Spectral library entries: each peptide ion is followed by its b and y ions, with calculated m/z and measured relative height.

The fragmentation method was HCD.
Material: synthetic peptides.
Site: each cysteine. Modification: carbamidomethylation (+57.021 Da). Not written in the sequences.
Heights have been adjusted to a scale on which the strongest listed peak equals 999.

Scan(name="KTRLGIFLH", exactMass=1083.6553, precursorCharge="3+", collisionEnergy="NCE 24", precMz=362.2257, mass_to_charge=np.array([156.077, 208.618, 269.161, 335.224, 386.251, 408.758, 416.229, 428.264, 465.300, 478.787, 586.335, 669.441, 699.419, 816.509]), height=np.array([519, 10, 50, 10, 40, 60, 80, 60, 80, 999, 10, 10, 10, 40]), assignment=["y1", "y3(2+)", "y2", "b6(2+)", "b3", "b7(2+)", "y3", "y7(2+)", "b8(2+)", "y8(2+)", "y5", "b6", "y6", "b7"])

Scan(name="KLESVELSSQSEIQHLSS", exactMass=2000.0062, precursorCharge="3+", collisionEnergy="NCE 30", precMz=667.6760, mass_to_charge=np.array([106.050, 193.082, 242.186, 342.687, 343.690, 371.229, 400.232, 407.209, 443.225, 443.748, 450.725, 458.261, 557.329, 558.270, 571.283, 594.809, 659.330, 684.367, 686.372, 799.456, 813.410, 848.431, 886.488, 900.442, 904.973, 948.489, 973.520, 1028.501, 1101.579, 1115.533, 1202.565]), height=np.array([284, 234, 99, 49, 74, 160, 99, 74, 432, 210, 62, 123, 358, 99, 247, 123, 160, 308, 999, 740, 308, 185, 358, 530, 99, 86, 160, 62, 111, 111, 62]), assignment=["y1", "y2", "b2", "y6(2+)", "b6(2+)", "b3", "b7(2+)", "y7(2+)", "y4", "b8(2+)", "y8(2+)", "b4", "b5", "y10(2+)", "y5", "b11(2+)", "b12(2+)", "y6", "b6", "b7", "y7", "b15(2+)", "b8", "y8", "b16(2+)", "b17(2+)", "b9", "y9", "b10", "y10", "y11"])

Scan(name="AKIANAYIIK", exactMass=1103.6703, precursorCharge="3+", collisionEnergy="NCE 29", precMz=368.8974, mass_to_charge=np.array([147.113, 187.144, 200.139, 260.197, 313.223, 373.281, 384.261, 453.276, 498.303, 536.344, 569.341, 607.381, 732.404, 792.461]), height=np.array([999, 60, 180, 809, 90, 480, 90, 90, 110, 230, 120, 90, 20, 20]), assignment=["y1", "y3(2+)", "b2", "y2", "b3", "y3", "b4", "y8(2+)", "b5", "y4", "b6", "y5", "b7", "y7"])

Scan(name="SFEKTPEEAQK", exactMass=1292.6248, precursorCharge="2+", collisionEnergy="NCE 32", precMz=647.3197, mass_to_charge=np.array([147.113, 235.108, 275.171, 297.150, 346.208, 351.177, 364.150, 465.748, 474.719, 475.251, 492.245, 510.238, 530.269, 593.293, 603.804, 604.294, 690.346, 701.346, 802.394, 819.388, 930.489, 948.431, 1019.468, 1059.532, 1147.527]), height=np.array([190, 470, 80, 10, 150, 20, 150, 80, 20, 130, 110, 30, 100, 330, 60, 80, 10, 999, 679, 30, 280, 50, 60, 220, 40]), assignment=["y1", "b2", "y2", "b5(2+)", "y3", "y6(2+)", "b3", "y8(2+)", "b8(2+)", "y4", "b4", "b9(2+)", "y9(2+)", "b5", "y10(2+)", "y5", "b6", "y6", "y7", "b7", "y8", "b8", "b9", "y9", "b10"])

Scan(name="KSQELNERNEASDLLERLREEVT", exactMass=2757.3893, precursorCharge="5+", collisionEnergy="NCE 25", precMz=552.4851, mass_to_charge=np.array([120.066, 216.134, 237.121, 293.663, 344.193, 410.202, 451.756, 462.892, 473.235, 493.257, 501.234, 516.278, 550.278, 572.820, 586.320, 614.799, 629.362, 644.004, 650.318, 686.875, 687.019, 693.834, 700.362, 725.033, 730.391, 751.348, 762.728, 765.910, 807.890]), height=np.array([140, 20, 20, 20, 20, 90, 20, 30, 320, 10, 20, 70, 90, 360, 40, 719, 320, 30, 260, 370, 170, 30, 20, 629, 999, 230, 30, 60, 20]), assignment=["y1", "b2", "b4(2+)", "b5(2+)", "b3", "b10(3+)", "y7(2+)", "b12(3+)", "b4", "b8(2+)", "b13(3+)", "y8(2+)", "b9(2+)", "y9(2+)", "b5", "b10(2+)", "y10(2+)", "y16(3+)", "b11(2+)", "y11(2+)", "y17(3+)", "b12(2+)", "b6", "y18(3+)", "y12(2+)", "b13(2+)", "y19(3+)", "y13(2+)", "b14(2+)"])